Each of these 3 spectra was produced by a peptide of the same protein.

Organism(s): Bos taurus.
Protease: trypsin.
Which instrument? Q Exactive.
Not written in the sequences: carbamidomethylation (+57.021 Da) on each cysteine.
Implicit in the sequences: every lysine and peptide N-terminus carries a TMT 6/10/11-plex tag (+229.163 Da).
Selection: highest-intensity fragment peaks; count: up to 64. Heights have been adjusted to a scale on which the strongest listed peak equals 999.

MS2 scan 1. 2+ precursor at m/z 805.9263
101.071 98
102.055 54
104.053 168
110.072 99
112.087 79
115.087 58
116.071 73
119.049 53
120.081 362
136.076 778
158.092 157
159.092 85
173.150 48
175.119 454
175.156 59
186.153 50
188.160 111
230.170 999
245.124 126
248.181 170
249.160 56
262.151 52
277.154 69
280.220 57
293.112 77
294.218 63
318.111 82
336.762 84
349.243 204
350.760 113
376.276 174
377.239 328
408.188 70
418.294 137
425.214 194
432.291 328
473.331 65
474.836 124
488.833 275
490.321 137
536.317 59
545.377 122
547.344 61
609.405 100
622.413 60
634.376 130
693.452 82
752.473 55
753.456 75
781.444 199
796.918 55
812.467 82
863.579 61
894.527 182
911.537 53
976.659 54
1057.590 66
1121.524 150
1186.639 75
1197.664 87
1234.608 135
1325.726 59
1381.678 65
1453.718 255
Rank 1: FLGSFLYEYSR
Est. probability: 99%
Peak identities:
102.055: immonium E
112.087: immonium R-17
120.081: immonium F
136.076: immonium Y
158.092: y1-17
175.119: y1
230.170: whole tag
245.124: y2-17
249.160: internal LY-28
262.151: y2
277.154: internal LY
293.112: internal YE
349.243: a1
377.239: b1
408.188: y3-17
425.214: y3
490.321: b2
547.344: b3
634.376: b4
781.444: b5
796.918: parent-18(2+)
894.527: b6
1057.590: b7
1121.524: y9
1186.639: b8
1234.608: y10

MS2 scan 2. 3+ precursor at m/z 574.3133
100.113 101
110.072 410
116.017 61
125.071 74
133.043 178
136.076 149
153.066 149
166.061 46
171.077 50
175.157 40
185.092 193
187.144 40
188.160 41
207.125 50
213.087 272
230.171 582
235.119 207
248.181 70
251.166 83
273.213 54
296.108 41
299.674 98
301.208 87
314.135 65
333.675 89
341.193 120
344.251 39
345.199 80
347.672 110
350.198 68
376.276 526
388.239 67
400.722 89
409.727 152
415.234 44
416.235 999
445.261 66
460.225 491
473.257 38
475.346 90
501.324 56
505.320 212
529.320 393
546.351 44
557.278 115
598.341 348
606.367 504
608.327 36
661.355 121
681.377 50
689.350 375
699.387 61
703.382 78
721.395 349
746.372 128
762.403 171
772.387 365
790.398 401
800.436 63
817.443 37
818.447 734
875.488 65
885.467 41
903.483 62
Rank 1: ADICTLPDTEK
Est. probability: 99%
Peak identities:
133.043: immonium C(cam)
185.092: internal PD-28
213.087: internal PD
230.171: whole tag
273.213: a1
301.208: b1
314.135: internal PDT
376.276: y1
388.239: a2
400.722: y5-18(2+)
409.727: y5(2+)
416.235: b2
501.324: a3
505.320: y2
529.320: b3
606.367: y3
661.355: a4
689.350: b4
703.382: y4-18
721.395: y4
762.403: a5
772.387: b5-18
790.398: b5
800.436: y5-18
818.447: y5
875.488: a6
885.467: b6-18
903.483: b6

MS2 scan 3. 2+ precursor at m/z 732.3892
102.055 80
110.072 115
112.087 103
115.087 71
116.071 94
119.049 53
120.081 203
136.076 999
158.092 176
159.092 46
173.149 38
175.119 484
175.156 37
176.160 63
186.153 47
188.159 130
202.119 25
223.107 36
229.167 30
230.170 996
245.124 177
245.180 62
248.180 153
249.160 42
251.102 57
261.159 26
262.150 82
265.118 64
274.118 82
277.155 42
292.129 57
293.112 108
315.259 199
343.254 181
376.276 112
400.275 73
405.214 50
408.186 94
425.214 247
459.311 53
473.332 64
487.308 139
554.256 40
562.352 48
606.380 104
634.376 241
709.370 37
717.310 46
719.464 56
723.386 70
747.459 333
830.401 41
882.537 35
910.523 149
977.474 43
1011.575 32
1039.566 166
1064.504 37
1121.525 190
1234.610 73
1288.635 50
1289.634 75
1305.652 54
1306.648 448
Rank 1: LGSFLYEYSR
Est. probability: 99%
Peak identities:
102.055: immonium E
112.087: immonium R-17
120.081: immonium F
136.076: immonium Y
158.092: y1-17
175.119: y1
223.107: internal YS-28
230.170: whole tag
245.124: y2-17
249.160: internal LY-28
251.102: internal YS
261.159: internal FL
262.150: y2
265.118: internal YE-28
274.118: internal GSF-18
277.155: internal LY
292.129: internal GSF
293.112: internal YE
315.259: a1
343.254: b1
400.275: b2
405.214: internal GSFL
408.186: y3-17
425.214: y3
459.311: a3
487.308: b3
554.256: y4
606.380: a4
634.376: b4
719.464: a5
723.386: parent-18(2+)
747.459: b5
830.401: y6
910.523: b6
977.474: y7
1011.575: a7
1039.566: b7
1064.504: y8
1121.525: y9

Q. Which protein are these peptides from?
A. Albumin (ALB, P02769).

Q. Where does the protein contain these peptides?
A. FLGSFLYEYSR (349-359), LGSFLYEYSR (350-359), ADICTLPDTEK (534-544).

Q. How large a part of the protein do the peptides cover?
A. 22 of 607 residues; coverage 4%.